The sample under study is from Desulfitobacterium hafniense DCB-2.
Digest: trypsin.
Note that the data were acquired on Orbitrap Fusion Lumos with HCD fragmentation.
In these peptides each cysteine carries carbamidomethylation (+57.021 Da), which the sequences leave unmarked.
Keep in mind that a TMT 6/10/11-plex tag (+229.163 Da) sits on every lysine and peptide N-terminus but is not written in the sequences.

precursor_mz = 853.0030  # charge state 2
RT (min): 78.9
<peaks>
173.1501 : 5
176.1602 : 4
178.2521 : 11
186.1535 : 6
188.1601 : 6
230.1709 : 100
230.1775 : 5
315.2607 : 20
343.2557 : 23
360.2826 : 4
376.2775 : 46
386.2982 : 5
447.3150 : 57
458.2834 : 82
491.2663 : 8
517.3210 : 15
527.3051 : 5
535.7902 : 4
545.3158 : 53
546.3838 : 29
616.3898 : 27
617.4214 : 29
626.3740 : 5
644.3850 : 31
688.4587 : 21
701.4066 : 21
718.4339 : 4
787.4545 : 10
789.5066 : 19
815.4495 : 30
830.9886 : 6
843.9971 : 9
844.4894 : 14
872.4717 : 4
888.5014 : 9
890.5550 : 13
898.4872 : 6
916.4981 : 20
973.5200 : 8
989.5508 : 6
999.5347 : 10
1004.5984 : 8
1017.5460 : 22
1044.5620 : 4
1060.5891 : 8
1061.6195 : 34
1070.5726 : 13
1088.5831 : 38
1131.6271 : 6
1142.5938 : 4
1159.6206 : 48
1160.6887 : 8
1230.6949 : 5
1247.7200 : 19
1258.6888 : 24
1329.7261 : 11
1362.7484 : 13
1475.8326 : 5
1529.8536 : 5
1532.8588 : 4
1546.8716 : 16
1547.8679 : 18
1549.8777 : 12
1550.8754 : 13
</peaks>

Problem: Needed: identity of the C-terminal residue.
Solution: K (lysine).

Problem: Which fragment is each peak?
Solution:
mz,ion
376.2775,y1 +K
447.3150,y2 +A
546.3838,y3 +V
617.4214,y4 +A
688.4587,y5 +A
789.5066,y6 +T
890.5550,y7 +T
1004.5984,y8 +N
1061.6195,y9 +G
1160.6887,y10 +V
1247.7200,y11 +S
1362.7484,y12 +D
343.2557,b1 +L
458.2834,b2 +D
545.3158,b3 +S
644.3850,b4 +V
701.4066,b5 +G
815.4495,b6 +N
916.4981,b7 +T
1017.5460,b8 +T
1088.5831,b9 +A
1159.6206,b10 +A
1258.6888,b11 +V
1329.7261,b12 +A
1230.6949,y11-NH3
527.3051,b3-H2O
626.3740,b4-H2O
898.4872,b7-H2O
999.5347,b8-H2O
1070.5726,b9-H2O
1142.5938,b10-NH3
315.2607,a1
517.3210,a3
616.3898,a4
787.4545,a6
888.5014,a7
989.5508,a8
1060.5891,a9
1131.6271,a10
843.9971,precursor-H2O^2
844.4894,precursor-NH3^2
230.1709,tag ion

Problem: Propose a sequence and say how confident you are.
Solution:
1) LDSVGNTTAAVAK, probability 99%